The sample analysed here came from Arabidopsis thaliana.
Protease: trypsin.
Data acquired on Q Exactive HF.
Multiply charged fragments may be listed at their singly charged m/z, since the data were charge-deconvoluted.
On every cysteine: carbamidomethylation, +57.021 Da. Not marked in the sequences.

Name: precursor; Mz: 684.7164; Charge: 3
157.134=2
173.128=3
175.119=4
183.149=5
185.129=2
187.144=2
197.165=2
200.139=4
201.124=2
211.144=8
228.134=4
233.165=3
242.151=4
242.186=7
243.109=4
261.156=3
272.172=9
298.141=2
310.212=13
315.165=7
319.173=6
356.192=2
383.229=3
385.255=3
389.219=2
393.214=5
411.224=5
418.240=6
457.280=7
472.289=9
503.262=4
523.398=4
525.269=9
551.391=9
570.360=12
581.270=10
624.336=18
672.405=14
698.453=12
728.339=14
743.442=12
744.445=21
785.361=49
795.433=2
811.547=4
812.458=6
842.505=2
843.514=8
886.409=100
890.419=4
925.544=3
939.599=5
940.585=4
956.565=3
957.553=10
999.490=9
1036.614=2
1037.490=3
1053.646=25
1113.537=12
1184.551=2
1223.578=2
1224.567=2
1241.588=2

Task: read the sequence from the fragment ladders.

The uncharged mass of the precursor at m/z 684.7164 (3+) is 2051.127 Da.

y series, read from the C-terminus, starting from water plus a proton (19.018):
y1 175.119: +156.101 = R
y3 319.173: +144.054 = maybe G + S; order not shown
y4 418.240: +99.067 = V
y5 581.270: +163.030 = M(+31.99)
y6 728.339: +147.069 = F
y7 785.361: +57.022 = G
y8 886.409: +101.048 = T
y9 999.490: +113.081 = L/I
y10 1113.537: +114.047 = N
y11 1241.588: +128.051 = Q
Step from the last y ion to MH+: 810.55 = a gap that this step does not resolve

b ions in order from the N-terminus, measured from a proton (1.007):
b2 242.186: +241.179 = maybe K + L/I; order not shown
b? 551.391: +309.205 = a gap that this step does not resolve
b? 698.453: +147.062 = F
b? 811.547: +113.094 = L/I
b? 939.599: +128.052 = Q
b? 1053.646: +114.047 = N

Partial sequence: <241.179><309.205>FLQNLTGFM(+31.99)V<144.054>R. L is written for L/I.

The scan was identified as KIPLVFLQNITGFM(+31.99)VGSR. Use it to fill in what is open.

KI accounts for the 241.179 gap (calc. 241.179).
PLV accounts for the 309.205 gap (calc. 309.205).
GS accounts for the 144.054 gap (calc. 144.053).
The peptide's calculated mass is 2051.124 Da.

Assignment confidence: highly likely
Matched peaks:
- 175.119: y1
- 319.173: y3
- 418.240: y4
- 581.270: y5
- 728.339: y6
- 785.361: y7
- 886.409: y8
- 999.490: y9
- 1113.537: y10
- 1241.588: y11
- 242.186: b2
- 551.391: b5
- 698.453: b6
- 811.547: b7
- 939.599: b8
- 1053.646: b9
- 1223.578: y11-H2O
- 1224.567: y11-NH3
- 1036.614: b9-NH3
- 523.398: a5
- 183.149: internal-IP-CO
- 200.139: internal-NI-CO
- 211.144: internal-IP
- 228.134: internal-NI
- 242.151: internal-LQ
- 243.109: internal-QN
- 310.212: internal-PLV
- 356.192: internal-LQN
- 389.219: internal-FLQ
- 457.280: internal-PLVF
- 503.262: internal-FLQN
- 570.360: internal-PLVFL